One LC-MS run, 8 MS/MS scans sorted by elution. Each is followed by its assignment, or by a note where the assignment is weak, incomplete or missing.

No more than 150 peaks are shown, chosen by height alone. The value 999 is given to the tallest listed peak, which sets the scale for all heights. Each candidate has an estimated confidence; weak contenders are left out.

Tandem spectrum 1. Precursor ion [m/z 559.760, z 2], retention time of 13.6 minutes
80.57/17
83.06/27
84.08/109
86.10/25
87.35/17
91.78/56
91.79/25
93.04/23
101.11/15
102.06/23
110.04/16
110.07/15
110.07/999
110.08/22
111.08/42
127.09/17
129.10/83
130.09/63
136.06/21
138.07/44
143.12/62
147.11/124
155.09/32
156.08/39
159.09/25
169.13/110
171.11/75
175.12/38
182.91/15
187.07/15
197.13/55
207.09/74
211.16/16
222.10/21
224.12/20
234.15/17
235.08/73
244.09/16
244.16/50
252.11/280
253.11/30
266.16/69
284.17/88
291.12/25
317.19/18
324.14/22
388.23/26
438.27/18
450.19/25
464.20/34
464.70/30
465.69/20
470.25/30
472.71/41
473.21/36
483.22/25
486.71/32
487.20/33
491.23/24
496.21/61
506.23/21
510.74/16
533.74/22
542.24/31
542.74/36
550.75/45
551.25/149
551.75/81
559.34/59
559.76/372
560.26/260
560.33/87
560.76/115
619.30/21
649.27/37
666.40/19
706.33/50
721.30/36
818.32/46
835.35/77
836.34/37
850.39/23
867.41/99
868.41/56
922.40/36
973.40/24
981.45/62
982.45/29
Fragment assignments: 147.11 y1 +K | 284.17 y2 +H | 470.25 y3 +W | 867.41 y7 | 981.45 y8 +N | 491.23 y8^2+ | 252.11 b2 +HN | 649.27 b6 | 835.35 b7 +W | 486.71 b8^2+ +H | 129.10 y1-18 | 130.09 y1-17 | 266.16 y2-18 | 850.39 y7-17 | 235.08 b2-17 | 291.12 b3-18 | 818.32 b7-17 | 224.12 a2 | 550.75 precursor-18^2+ | 551.25 precursor-17^2+ | 559.76 precursor^2+ | 244.09 internal EN | 324.14 internal WH | 84.08 K-17 immonium | 101.11 K immonium | 102.06 E immonium | 110.07 H immonium | 159.09 W immonium | 111.08 H immonium M+1 | 253.11 b2 M+1 | 551.75 precursor-17^2+ M+1 | 560.26 precursor^2+ M+1 | 560.76 precursor^2+ M+2 | 868.41 y7 M+1 | 982.45 y8 M+1
Best candidate: HNGPENWHK, 0.99

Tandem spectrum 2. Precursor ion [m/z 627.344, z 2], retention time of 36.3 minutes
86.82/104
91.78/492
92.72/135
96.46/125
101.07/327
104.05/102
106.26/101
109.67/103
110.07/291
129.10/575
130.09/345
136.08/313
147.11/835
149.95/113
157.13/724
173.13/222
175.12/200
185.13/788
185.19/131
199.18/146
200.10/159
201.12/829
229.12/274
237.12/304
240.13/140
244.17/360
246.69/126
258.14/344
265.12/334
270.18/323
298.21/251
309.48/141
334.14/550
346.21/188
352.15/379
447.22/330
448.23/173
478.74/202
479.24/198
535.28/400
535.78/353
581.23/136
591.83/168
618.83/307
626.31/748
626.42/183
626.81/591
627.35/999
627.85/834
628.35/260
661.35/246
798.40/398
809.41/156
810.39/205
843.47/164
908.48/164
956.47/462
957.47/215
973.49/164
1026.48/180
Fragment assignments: 147.11 y1 +K | 346.21 y3 +AQ | 661.35 y6 +DTV | 798.40 y7 +H | 956.47 y9 +SA | 478.74 y9^2+ | 535.28 y10^2+ +L | 591.83 y11^2+ +L | 185.13 b2 +AL | 298.21 b3 +L | 809.41 b8 | 908.48 b9 +V | 129.10 y1-18 | 130.09 y1-17 | 258.14 y2-17 | 157.13 a2 | 618.83 precursor-17^2+ | 627.35 precursor^2+ | 173.13 internal LS-28 | 200.10 internal AQ | 201.12 internal LS | 101.07 Q immonium | 110.07 H immonium | 479.24 y9^2+ M+1 | 535.78 y10^2+ M+1 | 627.85 precursor^2+ M+1 | 628.35 precursor^2+ M+2 | 957.47 y9 M+1
Best candidate: ALLSAHDTVAQK, 0.99

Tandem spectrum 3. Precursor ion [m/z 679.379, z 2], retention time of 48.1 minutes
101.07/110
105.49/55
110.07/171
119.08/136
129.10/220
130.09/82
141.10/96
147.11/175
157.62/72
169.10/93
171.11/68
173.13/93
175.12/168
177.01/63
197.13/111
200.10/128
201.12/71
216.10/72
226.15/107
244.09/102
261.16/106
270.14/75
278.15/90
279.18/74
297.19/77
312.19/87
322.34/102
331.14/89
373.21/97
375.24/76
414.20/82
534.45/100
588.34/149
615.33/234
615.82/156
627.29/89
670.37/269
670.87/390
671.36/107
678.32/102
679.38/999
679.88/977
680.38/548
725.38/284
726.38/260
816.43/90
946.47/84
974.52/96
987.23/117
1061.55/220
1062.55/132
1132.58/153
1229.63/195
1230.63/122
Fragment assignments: 175.12 y1 +R | 588.34 y5 | 974.52 y9 | 1061.55 y10 +S | 1132.58 y11 +A | 1229.63 y12 +P | 615.33 y12^2+ | 226.15 b2 +KP | 297.19 b3 +A | 279.18 b3-18 | 670.37 precursor-18^2+ | 670.87 precursor-17^2+ | 216.10 internal ASG | 615.82 y12^2+ M+1 | 1062.55 y10 M+1 | 1230.63 y12 M+1
Best candidate: KPASGTLDVSLNR, 0.99

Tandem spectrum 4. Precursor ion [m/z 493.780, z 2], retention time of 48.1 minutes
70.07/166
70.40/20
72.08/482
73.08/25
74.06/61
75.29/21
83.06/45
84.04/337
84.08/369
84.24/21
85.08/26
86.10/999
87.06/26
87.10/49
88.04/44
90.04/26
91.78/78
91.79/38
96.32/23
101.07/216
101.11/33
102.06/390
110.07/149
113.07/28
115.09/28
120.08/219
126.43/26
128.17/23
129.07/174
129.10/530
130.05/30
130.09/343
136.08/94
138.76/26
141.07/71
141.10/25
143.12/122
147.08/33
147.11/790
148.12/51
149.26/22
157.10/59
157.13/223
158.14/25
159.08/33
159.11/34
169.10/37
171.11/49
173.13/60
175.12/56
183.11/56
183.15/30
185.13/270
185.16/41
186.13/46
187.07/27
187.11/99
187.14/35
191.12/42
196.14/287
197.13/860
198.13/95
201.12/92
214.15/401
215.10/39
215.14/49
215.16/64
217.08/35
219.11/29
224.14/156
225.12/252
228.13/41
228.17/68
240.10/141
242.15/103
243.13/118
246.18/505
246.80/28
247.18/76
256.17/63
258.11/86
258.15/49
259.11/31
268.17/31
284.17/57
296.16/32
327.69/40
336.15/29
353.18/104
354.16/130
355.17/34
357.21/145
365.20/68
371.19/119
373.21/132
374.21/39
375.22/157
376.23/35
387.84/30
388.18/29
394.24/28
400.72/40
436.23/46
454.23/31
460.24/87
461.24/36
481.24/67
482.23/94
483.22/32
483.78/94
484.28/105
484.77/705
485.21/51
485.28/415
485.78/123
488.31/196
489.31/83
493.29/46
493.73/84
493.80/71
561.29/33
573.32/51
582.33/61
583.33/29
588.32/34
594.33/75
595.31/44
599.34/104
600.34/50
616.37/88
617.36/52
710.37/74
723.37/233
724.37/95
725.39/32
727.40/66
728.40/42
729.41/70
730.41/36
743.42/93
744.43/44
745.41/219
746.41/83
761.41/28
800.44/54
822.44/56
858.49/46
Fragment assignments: 147.11 y1 +K | 246.18 y2 +V | 375.22 y3 +E | 488.31 y4 +L | 616.37 y5 +Q | 745.41 y6 +E | 373.21 y6^2+ | 858.49 y7 +L | 242.15 b2 +QL | 371.19 b3 +E | 129.10 y1-18 | 130.09 y1-17 | 228.17 y2-18 | 357.21 y3-18 | 599.34 y5-17 | 727.40 y6-18 | 224.14 b2-18 | 225.12 b2-17 | 353.18 b3-18 | 354.16 b3-17 | 481.24 b4-18 | 482.23 b4-17 | 594.33 b5-18 | 595.31 b5-17 | 723.37 b6-18 | 101.07 a1 | 214.15 a2 | 484.77 precursor-18^2+ | 215.14 internal LE-28 | 240.10 internal EQ-18 | 243.13 internal LE | 258.11 internal EQ | 72.08 V immonium | 84.04 E-18 immonium | 84.08 K-17 immonium | 86.10 L/I immonium | 101.11 K immonium | 102.06 E immonium | 73.08 V immonium M+1 | 85.08 K-17 immonium M+1 | 87.10 L/I immonium M+1 | 148.12 y1 M+1 | 215.16 a2 M+1 | 247.18 y2 M+1 | 259.11 internal EQ M+1 | 355.17 b3-17 M+1 | 376.23 y3 M+1 | 485.28 precursor-18^2+ M+1 | 485.78 precursor-18^2+ M+2 | 489.31 y4 M+1 | 600.34 y5-17 M+1 | 617.36 y5 M+1 | 724.37 b6-18 M+1 | 728.40 y6-18 M+1 | 746.41 y6 M+1
Best candidate: QLEQLEVK, 0.99

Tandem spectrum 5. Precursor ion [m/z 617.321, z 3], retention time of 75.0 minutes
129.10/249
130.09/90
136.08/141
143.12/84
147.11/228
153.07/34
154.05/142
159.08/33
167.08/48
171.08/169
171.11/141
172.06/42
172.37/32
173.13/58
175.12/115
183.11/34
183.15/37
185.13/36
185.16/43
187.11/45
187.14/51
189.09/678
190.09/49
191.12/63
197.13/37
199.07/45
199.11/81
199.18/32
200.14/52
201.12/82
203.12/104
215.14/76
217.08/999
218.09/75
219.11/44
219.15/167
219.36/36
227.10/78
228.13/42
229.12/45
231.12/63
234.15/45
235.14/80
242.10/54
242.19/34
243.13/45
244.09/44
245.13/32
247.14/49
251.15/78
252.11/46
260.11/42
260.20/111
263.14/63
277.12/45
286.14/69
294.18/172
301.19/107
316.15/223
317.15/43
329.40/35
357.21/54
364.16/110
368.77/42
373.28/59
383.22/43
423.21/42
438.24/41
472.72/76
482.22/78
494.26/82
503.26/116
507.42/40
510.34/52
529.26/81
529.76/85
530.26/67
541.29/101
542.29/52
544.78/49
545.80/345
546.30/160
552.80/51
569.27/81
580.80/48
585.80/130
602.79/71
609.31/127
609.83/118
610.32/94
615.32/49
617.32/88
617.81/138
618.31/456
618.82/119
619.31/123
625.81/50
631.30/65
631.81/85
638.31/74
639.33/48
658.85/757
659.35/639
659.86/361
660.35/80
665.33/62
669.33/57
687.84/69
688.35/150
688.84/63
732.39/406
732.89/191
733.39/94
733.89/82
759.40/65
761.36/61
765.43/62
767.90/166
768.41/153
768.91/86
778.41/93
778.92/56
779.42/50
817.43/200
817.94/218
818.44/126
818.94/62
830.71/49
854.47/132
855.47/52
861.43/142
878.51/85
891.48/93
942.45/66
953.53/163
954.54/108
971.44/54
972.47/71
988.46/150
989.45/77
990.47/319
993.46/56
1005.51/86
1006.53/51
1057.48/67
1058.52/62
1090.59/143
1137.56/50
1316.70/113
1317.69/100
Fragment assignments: 147.11 y1 +K | 260.20 y2 +I | 373.28 y3 +L | 187.14 y3^2+ | 510.34 y4 +H | 854.47 y7 +DTQ | 953.53 y8 +V | 1090.59 y9 +H | 545.80 y9^2+ | 1316.70 y11 +PE | 658.85 y11^2+ | 732.39 y12^2+ +F | 767.90 y13^2+ +A | 817.43 y14^2+ +V | 217.08 b2 +SE | 316.15 b3 +V | 631.30 b6 +AFP | 129.10 y1-18 | 130.09 y1-17 | 242.19 y2-18 | 759.40 y13-17^2+ | 199.07 b2-18 | 189.09 a2 | 617.32 precursor^3+ | 143.12 internal VA-28 | 171.11 internal VA | 191.12 internal AF-28 | 199.11 internal PE-28 | 201.12 internal EV-28 | 219.11 internal AF | 227.10 internal PE | 229.12 internal EV | 245.13 internal FP | 251.15 internal HL | 364.16 internal PEH | 190.09 a2 M+1 | 218.09 b2 M+1 | 317.15 b3 M+1 | 546.30 y9^2+ M+1 | 659.35 y11^2+ M+1 | 659.86 y11^2+ M+2 | 732.89 y12^2+ M+1 | 733.39 y12^2+ M+2 | 733.89 y12^2+ M+3 | 768.41 y13^2+ M+1 | 768.91 y13^2+ M+2 | 817.94 y14^2+ M+1 | 818.44 y14^2+ M+2 | 818.94 y14^2+ M+3 | 855.47 y7 M+1 | 954.54 y8 M+1
Best candidate: SEVAFPEHVDTQHLIK, 0.99

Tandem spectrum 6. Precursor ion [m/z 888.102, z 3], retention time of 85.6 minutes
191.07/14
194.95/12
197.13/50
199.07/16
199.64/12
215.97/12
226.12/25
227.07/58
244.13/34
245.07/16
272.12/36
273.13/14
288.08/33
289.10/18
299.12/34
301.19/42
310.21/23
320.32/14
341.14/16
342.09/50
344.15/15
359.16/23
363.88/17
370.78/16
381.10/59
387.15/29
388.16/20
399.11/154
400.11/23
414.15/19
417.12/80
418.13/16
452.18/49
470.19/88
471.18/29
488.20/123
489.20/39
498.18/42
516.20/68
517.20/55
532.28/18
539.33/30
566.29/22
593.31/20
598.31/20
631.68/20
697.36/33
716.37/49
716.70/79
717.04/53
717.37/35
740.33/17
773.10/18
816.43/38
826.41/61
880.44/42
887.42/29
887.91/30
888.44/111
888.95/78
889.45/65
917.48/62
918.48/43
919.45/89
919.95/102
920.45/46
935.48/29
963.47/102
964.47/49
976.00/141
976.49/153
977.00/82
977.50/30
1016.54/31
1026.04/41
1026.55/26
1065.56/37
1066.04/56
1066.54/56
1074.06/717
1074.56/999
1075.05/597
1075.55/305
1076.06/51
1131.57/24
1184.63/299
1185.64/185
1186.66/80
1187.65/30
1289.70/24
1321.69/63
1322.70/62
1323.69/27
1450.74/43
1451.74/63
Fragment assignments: 532.28 y4 | 816.43 y7 +GNL | 917.48 y8 +T | 1016.54 y9 +V | 1184.63 y11 +PA | 1321.69 y12 +H | 1450.74 y13 +E | 919.45 y16^2+ +C(+57.02)QV | 976.00 y17^2+ +I | 1074.06 y19^2+ +PV | 245.07 b2 +ED | 417.12 b4 +DG | 516.20 b5 +V | 1065.56 y19-17^2+ | 227.07 b2-18 | 342.09 b3-18 | 399.11 b4-18 | 498.18 b5-18 | 488.20 a5 | 197.13 internal VP | 272.12 internal DGV | 288.08 internal DDG | 289.10 internal C(+57.02)Q | 310.21 internal PVI | 387.15 internal DDGV | 388.16 internal C(+57.02)QV | 273.13 internal DGV M+1 | 400.11 b4-18 M+1 | 418.13 b4 M+1 | 489.20 a5 M+1 | 919.95 y16^2+ M+1 | 920.45 y16^2+ M+2 | 976.49 y17^2+ M+1 | 1074.56 y19^2+ M+1 | 1075.05 y19^2+ M+2 | 1075.55 y19^2+ M+3 | 1185.64 y11 M+1 | 1322.70 y12 M+1 | 1323.69 y12 M+2 | 1451.74 y13 M+1
Best candidate: EDDGVPVIC(+57.02)QVEHPAVTGNLQTQR, 0.99

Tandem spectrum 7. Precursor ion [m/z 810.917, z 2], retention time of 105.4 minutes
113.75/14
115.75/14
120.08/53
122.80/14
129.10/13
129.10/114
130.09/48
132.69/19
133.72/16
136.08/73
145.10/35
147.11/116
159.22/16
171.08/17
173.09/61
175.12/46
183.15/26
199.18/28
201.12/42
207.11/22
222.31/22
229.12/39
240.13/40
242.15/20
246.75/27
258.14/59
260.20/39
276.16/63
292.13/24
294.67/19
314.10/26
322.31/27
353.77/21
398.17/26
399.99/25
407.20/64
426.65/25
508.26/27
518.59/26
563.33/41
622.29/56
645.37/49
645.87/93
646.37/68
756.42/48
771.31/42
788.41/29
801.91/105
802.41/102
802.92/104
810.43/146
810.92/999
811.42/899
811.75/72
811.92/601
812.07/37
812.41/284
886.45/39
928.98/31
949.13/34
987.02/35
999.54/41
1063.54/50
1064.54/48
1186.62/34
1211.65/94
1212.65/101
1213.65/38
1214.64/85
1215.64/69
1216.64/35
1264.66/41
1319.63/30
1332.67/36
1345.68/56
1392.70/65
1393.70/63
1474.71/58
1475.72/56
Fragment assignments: 147.11 y1 +K | 276.16 y2 +E | 407.20 y3 +M | 622.29 y5 +SQ | 645.37 y11^2+ | 886.45 b8 | 999.54 b9 +L | 1214.64 b11 +SQ | 1345.68 b12 +M | 1474.71 b13 +E | 129.10 y1-18 | 130.09 y1-17 | 258.14 y2-18 | 314.10 b3-18 | 801.91 precursor-18^2+ | 810.92 precursor^2+ | 802.41 precursor-18^2+ M+1 | 802.92 precursor-18^2+ M+2 | 811.42 precursor^2+ M+1 | 811.92 precursor^2+ M+2 | 812.41 precursor^2+ M+3 | 1215.64 b11 M+1 | 1216.64 b11 M+2 | 1475.72 b13 M+1
Best candidate: ESDSVLRVLSQMEK, 0.90

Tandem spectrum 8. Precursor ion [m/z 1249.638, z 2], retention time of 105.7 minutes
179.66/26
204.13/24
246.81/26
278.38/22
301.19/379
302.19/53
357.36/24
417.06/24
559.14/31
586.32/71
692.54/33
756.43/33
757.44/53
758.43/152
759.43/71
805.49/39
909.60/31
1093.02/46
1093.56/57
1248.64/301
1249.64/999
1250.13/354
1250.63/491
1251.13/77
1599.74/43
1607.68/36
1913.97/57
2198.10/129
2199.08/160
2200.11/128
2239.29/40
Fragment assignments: 204.13 y2 +GK | 301.19 y3 +P | 586.32 y6 +GLD | 2198.10 b20 | 1249.64 precursor^2+ | 302.19 y3 M+1 | 1250.13 precursor^2+ M+1 | 1250.63 precursor^2+ M+2 | 1251.13 precursor^2+ M+3
Best candidate: VLTPTQVMNRPSSISWDGLDPGK, 0.60

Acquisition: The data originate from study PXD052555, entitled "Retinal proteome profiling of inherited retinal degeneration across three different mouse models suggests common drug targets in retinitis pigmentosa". The sample was taken from Mus musculus. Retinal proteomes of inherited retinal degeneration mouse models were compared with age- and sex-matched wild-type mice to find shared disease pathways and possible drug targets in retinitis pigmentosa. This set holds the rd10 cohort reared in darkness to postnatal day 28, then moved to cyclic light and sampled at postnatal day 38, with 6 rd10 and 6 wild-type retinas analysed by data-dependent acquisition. Digest: trypsin. Instrument used: Q Exactive. Fragmentation used: HCD.